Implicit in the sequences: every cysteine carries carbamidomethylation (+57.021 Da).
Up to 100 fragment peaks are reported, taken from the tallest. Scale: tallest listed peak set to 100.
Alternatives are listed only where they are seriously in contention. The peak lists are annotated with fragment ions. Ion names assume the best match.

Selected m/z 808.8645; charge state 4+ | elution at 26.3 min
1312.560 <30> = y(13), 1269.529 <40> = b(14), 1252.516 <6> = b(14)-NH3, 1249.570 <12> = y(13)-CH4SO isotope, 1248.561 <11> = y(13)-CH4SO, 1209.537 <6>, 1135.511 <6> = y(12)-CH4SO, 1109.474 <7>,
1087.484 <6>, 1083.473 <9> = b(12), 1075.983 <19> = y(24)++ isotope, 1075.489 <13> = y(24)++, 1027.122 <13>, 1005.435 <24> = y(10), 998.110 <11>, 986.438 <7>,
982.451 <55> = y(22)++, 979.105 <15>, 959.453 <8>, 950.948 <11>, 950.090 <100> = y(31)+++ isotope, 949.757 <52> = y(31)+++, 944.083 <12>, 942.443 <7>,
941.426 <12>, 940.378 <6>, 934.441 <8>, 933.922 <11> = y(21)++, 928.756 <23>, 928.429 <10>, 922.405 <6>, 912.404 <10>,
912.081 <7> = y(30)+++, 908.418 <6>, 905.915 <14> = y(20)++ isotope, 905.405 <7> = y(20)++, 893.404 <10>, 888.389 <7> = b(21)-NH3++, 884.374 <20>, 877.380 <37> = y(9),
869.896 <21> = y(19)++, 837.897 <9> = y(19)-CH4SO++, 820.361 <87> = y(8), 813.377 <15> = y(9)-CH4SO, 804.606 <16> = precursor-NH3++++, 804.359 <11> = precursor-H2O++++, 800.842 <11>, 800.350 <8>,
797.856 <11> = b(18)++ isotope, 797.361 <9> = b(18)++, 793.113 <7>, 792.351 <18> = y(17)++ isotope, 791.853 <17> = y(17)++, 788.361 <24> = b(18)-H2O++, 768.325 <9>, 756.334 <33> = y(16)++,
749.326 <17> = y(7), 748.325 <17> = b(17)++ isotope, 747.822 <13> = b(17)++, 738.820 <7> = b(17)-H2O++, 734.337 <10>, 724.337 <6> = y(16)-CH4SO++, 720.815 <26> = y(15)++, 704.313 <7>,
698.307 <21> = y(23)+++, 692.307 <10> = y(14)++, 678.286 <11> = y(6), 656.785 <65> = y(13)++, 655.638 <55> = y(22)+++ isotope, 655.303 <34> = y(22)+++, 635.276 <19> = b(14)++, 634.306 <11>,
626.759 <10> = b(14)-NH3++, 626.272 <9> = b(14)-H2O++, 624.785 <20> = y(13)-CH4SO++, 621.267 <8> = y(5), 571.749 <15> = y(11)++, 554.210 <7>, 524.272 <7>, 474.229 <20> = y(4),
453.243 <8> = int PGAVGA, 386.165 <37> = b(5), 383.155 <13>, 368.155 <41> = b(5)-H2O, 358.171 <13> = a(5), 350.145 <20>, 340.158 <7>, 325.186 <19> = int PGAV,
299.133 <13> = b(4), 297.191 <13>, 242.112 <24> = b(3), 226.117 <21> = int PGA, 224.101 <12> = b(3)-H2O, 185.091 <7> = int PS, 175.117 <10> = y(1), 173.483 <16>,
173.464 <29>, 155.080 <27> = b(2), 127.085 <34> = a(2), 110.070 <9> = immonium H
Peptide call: GPSGSP[+15.9949]GP[+15.9949]DGNKGEPGAVGAAGAP[+15.9949]GHQGAAGM[+15.9949]P[+15.9949]GER
Probability correct: 65%
Observed mass: 3231.429 Da

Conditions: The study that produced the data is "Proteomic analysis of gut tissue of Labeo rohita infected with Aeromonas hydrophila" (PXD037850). Organism(s): Labeo rohita. Recorded for this sample: material: intestine tissue; treatment: vehicle (PBS injection); time: 48 hours post infection. The peptides come from proteins digested with trypsin. The measurements used Orbitrap Fusion as the mass spectrometer and HCD for fragmentation.